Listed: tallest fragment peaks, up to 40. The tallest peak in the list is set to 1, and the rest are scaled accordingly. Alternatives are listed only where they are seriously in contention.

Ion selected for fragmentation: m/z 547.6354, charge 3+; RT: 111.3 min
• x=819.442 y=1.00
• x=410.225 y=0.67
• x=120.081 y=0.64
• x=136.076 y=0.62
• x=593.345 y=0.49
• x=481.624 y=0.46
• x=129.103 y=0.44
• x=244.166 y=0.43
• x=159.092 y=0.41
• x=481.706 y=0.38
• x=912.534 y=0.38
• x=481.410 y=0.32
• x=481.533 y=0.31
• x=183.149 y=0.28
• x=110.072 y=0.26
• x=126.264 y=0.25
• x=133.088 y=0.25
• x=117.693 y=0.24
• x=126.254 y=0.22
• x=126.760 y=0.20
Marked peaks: 593.345 -> y5, 819.442 -> y7 +PE, 410.225 -> y7(2+), 110.072 -> immonium H, 120.081 -> immonium F, 159.092 -> immonium W
Match: KHGSLWLPEGFTLR, 60%
Neutral mass: 1639.884 Da

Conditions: Source species: Homo sapiens. The sample: material: immortalized podocytes, streptavidin pulldown; treatment: BioID bait Rac1; genotype: wild type. The protease used was trypsin. Note that the instrument was Orbitrap Fusion.